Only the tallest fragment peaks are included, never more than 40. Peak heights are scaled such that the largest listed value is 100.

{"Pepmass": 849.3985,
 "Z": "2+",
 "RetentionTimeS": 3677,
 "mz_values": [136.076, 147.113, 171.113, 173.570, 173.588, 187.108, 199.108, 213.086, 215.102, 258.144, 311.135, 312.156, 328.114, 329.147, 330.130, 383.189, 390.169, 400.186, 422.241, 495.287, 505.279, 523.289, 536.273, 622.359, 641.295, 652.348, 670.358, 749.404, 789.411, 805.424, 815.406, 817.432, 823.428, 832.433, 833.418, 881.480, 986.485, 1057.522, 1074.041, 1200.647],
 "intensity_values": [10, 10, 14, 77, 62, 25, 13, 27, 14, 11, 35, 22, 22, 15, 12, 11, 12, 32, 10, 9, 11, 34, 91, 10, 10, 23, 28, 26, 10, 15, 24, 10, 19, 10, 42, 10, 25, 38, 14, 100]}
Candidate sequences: {"DVDPDVAYSSIPYEK": "99%"}
PTMs: none; Molecular formula: C76H112N16O28; Matched intensity: 31%; Bond coverage: 7 of 14; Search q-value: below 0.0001; Protein: Leukotriene A-4 hydrolase (Lta4h, P24527); Location: 372-386; Precursor neutral mass: 1696.782 Da; Residues whose order the peaks leave open: D1-V2, P4-V6, S9-I11, P12-E14
Peak identities: Imm-Y (136.076); y(1) (147.113); a(2) (187.108); b(2) (215.102); y(2)-H2O (258.144); VDP internal (312.156); DPD internal (328.114); b(3) (330.130); PYE internal (390.169); y(4) (536.273); y(7) (823.428); y(8) (986.485); y(9) (1057.522)
Apparently also in the isolation window: EAQAVPATLQELEATK/2 at m/z 849.95, with b(3) (329.147); b(4) (400.186); b(9) (881.480); y(11) (1200.647)

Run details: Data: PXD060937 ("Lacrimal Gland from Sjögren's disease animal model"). Sample source (organism): Mus musculus. Sample details: material: lacrimal gland; strain: NOR/LtJ (NOD-derived); health: Sjögren's disease model (dry eye); time: 38 weeks of age; extract: urea lysate, S-Trap tryptic digest. enzyme=trypsin. The instrument was Orbitrap Fusion ETD, and the fragmentation method was HCD.